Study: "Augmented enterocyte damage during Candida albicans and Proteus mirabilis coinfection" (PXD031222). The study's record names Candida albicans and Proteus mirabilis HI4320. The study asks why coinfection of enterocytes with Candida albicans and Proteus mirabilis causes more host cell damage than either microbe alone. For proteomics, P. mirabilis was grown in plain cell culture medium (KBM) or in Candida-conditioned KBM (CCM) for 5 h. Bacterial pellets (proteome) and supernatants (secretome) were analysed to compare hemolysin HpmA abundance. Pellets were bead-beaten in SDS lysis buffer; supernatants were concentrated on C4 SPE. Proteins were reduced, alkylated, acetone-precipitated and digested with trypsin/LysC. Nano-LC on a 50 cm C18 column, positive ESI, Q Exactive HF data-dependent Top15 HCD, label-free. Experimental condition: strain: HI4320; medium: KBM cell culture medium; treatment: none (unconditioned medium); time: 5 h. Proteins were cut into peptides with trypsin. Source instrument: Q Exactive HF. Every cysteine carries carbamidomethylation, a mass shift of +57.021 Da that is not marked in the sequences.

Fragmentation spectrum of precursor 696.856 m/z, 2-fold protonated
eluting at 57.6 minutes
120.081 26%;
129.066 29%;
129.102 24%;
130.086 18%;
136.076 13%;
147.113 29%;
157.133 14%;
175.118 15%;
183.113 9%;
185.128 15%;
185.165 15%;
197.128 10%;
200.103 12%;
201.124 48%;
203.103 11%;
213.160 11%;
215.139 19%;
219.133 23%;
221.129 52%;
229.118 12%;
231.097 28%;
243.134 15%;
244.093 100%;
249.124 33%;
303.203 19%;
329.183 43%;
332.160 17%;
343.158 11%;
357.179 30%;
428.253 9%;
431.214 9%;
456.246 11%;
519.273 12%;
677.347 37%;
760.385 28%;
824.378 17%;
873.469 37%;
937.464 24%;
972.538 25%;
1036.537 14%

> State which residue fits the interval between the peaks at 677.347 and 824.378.
The observed gap, 147.031, agrees with the residue mass of methionine (M) with oxidation, 147.035.

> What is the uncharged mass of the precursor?
1391.697 Da [(m/z − 1.00728) × 2].

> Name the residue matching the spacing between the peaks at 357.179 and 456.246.
Peak-to-peak difference 99.067; matches valine (V), residue mass 99.068.

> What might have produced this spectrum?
{"GADIVLM(+15.99)GTSEGVK": "99%"}

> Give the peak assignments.
- 147.113: y1
- 303.203: y3
- 519.273: y5
- 677.347: y7
- 824.378: y8
- 937.464: y9
- 1036.537: y10
- 129.066: b2
- 244.093: b3
- 357.179: b4
- 456.246: b5
- 129.102: y1-H2O
- 130.086: y1-NH3
- 760.385: y8-CH4SO
- 873.469: y9-CH4SO
- 972.538: y10-CH4SO
- 329.183: a4
- 428.253: a5

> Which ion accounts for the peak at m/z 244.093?
The identity of the m/z 244.093 peak is b3: the first 3 residues (GAD), charge 1+.